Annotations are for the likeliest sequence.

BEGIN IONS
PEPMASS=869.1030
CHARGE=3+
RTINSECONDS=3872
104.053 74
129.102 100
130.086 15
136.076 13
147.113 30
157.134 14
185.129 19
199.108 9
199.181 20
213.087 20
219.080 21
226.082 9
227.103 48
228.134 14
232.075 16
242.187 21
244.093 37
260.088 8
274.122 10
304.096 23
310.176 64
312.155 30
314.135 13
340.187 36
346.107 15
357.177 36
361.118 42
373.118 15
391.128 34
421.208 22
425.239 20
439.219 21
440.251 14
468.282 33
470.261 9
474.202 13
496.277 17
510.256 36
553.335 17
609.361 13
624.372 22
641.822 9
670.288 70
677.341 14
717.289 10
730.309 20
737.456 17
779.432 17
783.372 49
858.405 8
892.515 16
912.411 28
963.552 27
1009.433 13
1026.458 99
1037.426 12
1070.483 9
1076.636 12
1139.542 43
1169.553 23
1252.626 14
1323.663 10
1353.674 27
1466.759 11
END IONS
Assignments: 147.113 -> y1 +K, 310.176 -> y2 +Y, 439.219 -> y3 +E, 510.256 -> y4 +A, 670.288 -> y5 +C(+57.02), 783.372 -> y6 +I, 912.411 -> y7 +E, 1026.458 -> y8 +N, 1139.542 -> y9 +I, 1252.626 -> y10 +L, 1323.663 -> y11 +A, 304.096 -> b3 +GDM, 391.128 -> b4 +S, 730.309 -> b7 +PEL, 858.405 -> b8 +K, 1070.483 -> b10 +PD, 1169.553 -> b11 +V, 641.822 -> b12(2+) +L, 1353.674 -> b13 +A, 677.341 -> b13(2+), 1466.759 -> b14 +L, 129.102 -> y1-H2O, 130.086 -> y1-NH3, 421.208 -> y3-H2O, 1009.433 -> y8-NH3, 373.118 -> b4-H2O, 157.134 -> internal LA-CO, 185.129 -> internal LA, 199.108 -> internal PE-CO, 213.087 -> internal PD, 219.080 -> internal MS, 226.082 -> internal NE-H2O, 227.103 -> internal PE, 228.134 -> internal IN, 232.075 -> internal C(+57.02)A, 242.187 -> internal LK, 244.093 -> internal NE, 274.122 -> internal IC(+57.02), 312.155 -> internal PDV, 314.135 -> internal SPE, 340.187 -> internal PEL, 357.177 -> internal INE, 361.118 -> internal C(+57.02)AE, 425.239 -> internal PDVL, 440.251 -> internal KPDV, 468.282 -> internal PELK, 470.261 -> internal LINE, 474.202 -> internal EIC(+57.02)A, 496.277 -> internal PDVLA, 609.361 -> internal PDVLAL, 104.053 -> imm(M), 136.076 -> imm(Y)
Sequences that fit:
1) GDMSPELKPDVLALINEIC(+57.02)AEYK | near certain, 99%
Mods: carbamidomethylation on C19
Molecular formula: C114H185N27O38S2
Monoisotopic mass: 2604.2815 Da
Mass error: +2.2 ppm
Share of listed intensity explained: 88%

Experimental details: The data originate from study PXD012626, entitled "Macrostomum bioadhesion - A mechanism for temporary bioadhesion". Sample source (organism): Macrostomum lignano. Peptides were generated by digestion with trypsin. MS2 spectra: HCD, acquired on Q Exactive.